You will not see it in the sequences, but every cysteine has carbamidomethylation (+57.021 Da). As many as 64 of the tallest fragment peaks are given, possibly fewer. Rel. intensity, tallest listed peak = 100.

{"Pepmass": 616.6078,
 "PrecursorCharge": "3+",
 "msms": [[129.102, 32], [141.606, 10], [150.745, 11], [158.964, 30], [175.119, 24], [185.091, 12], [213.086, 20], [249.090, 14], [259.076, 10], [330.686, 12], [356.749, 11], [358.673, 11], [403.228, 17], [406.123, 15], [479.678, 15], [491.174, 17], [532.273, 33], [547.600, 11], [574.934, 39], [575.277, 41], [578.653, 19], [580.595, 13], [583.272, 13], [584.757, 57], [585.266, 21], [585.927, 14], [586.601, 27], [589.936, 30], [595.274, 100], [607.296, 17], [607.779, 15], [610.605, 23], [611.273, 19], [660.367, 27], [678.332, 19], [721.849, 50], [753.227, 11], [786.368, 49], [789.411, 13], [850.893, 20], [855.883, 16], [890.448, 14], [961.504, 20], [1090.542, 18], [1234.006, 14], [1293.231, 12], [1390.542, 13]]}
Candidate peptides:
- M(ox)EESHQEATEKEVER, probability 99%
PTMs: oxidation on M1 | Molecular formula: C73H118N22O32S | Precursor error: +0.7 ppm | Matched intensity: 49% | Bond coverage: 12 of 14 | Residues whose order the peaks leave open: H5-Q6, V13-E14
Identified fragments:
175.119 y1
403.228 y3
532.273 y4
660.367 y5
330.686 y5^2
789.411 y6
890.448 y7
961.504 y8
1090.542 y9
678.332 y11^2
721.849 y12^2
786.368 y13^2
850.893 y14^2
406.123 b3
479.678 b8^2
213.086 b2-CH4SO
259.076 b2-H2O
249.090 a2
595.274 p-CH4SO^3
610.605 p-H2O^3

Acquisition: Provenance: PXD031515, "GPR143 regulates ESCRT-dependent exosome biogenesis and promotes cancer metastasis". Taxonomy: Homo sapiens. The peptides were measured on Q Exactive.